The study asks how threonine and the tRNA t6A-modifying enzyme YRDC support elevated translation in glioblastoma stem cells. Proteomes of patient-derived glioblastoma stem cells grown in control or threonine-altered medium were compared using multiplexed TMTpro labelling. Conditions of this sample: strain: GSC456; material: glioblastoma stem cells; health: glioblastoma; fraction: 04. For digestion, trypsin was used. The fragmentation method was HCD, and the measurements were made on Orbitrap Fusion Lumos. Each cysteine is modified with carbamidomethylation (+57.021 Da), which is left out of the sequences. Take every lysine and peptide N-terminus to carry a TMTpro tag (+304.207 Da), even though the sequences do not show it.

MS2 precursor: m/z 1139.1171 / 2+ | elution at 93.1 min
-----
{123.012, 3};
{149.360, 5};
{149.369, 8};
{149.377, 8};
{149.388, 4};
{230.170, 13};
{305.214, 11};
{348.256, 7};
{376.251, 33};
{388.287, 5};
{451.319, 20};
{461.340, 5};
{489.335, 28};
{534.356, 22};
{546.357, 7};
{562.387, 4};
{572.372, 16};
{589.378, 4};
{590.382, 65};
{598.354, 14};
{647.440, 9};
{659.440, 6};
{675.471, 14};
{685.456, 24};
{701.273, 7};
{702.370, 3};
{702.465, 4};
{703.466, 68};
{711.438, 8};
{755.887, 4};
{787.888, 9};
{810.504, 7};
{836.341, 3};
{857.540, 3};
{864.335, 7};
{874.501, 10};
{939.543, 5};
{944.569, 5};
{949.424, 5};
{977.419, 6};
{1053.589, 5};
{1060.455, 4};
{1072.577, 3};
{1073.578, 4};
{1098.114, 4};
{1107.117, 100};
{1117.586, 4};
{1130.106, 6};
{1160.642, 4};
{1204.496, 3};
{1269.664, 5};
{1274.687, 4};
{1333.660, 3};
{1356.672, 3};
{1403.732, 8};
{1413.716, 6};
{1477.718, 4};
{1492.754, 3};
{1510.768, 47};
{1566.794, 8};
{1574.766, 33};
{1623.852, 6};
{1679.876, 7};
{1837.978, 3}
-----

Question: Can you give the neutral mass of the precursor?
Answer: The value is 2276.220 Da, the product of (m/z − 1.00728) and 2.

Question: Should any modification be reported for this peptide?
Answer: Yes, record oxidation on M14.

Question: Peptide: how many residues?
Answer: Number of residues: 15.

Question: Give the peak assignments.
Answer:
451.32  y_1
598.35  y_2
711.44  y_3
874.50  y_4
1117.59  y_6
1333.66  y_8
1477.72  y_10
1574.77  y_11
787.89  y_11++
376.25  b_1
489.34  b_2
590.38  b_3
703.47  b_4
857.54  b_6
944.57  b_7
1160.64  b_9
1274.69  b_10
1403.73  b_11
1566.79  b_12
1679.88  b_13
534.36  y_2-CH4SO
647.44  y_3-CH4SO
810.50  y_4-CH4SO
939.54  y_5-CH4SO
1053.59  y_6-CH4SO
1269.66  y_8-CH4SO
1413.72  y_10-CH4SO
1510.77  y_11-CH4SO
755.89  y_11-CH4SO++
1623.85  y_12-CH4SO
1837.98  y_14-CH4SO
572.37  b_3-H2O
685.46  b_4-H2O
348.26  a_1
461.34  a_2
562.39  a_3
675.47  a_4
1107.12  precursor-CH4SO++
1130.11  precursor-H2O++
305.21  tag ion

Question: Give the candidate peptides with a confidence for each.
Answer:
1. ALTLPGSSENEYIM(ox)K (0.99)

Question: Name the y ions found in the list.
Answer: y1, y2, y3, y4, y6, y8, y10 and y11.

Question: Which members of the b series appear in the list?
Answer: b1, b2, b3, b4, b6, b7, b9, b10, b11, b12 and b13.

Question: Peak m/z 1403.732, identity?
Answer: The signal at m/z 1403.732 is annotated b_11: the first 11 residues (ALTLPGSSENE), charge 1+.